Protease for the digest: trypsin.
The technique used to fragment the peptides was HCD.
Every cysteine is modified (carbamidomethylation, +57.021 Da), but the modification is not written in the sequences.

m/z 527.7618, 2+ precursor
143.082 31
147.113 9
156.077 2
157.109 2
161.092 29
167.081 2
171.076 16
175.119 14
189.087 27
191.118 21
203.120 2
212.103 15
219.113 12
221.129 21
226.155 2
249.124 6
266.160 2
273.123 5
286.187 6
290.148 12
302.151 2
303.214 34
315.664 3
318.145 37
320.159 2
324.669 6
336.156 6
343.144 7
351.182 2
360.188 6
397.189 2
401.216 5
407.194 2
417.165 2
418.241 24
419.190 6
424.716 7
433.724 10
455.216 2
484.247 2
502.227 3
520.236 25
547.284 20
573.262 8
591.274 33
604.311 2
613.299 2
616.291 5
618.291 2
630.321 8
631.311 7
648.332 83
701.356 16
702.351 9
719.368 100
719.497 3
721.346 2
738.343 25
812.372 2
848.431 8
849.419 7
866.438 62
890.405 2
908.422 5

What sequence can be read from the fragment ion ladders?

The precursor, m/z 527.7618 with charge state 2+, has neutral mass 1053.509 Da.

y series (read from the C-terminus; start 19.018, water plus a proton):
y1 147.113: +128.095 = K
y2 303.214: +156.101 = R
y3 418.241: +115.027 = D
y4 547.284: +129.043 = E
y5 648.332: +101.048 = T
y6 719.368: +71.036 = A
y7 866.438: +147.070 = F
Last y ion to whole peptide (MH+): 188.08 = a gap that could be G + M, or S + T

The b-ion series, read from the N-terminus, with a start of 1.007 (one proton):
b2 189.087: +188.080 = a gap that could be G + M, or S + T
b3 336.156: +147.069 = F
b4 407.194: +71.038 = A

Putting the steps together: (188.080 Da)FATEDRK. This is not a full sequence.

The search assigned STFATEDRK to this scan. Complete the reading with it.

ST accounts for the 188.080 gap (calc. 188.080).
The whole peptide comes to 1053.509 Da, against 1053.509 measured.

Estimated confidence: 99%
Labelled peaks: y1 147.11 | a2 161.09 | b2-18 171.08 | b2 189.09 | int FA-28 191.12 | int FA 219.11 | int TF-28 221.13 | int TF 249.12 | y2-17 286.19 | int TFA-18 302.15 | y2 303.21 | y5-18^2 315.66 | b3-18 318.15 | int TFA 320.16 | y5^2 324.67 | b3 336.16 | y6-18^2 351.18 | y6^2 360.19 | y3-17 401.22 | b4 407.19 | int ATED 417.17 | y3 418.24 | y7-18^2 424.72 | y7^2 433.72 | y8^2 484.25 | int TEDR 502.23 | y4 547.28 | y5-18 630.32 | y5-17 631.31 | y5 648.33 | y6-18 701.36 | y6 719.37 | y7-18 848.43 | y7 866.44 | b8-18 890.41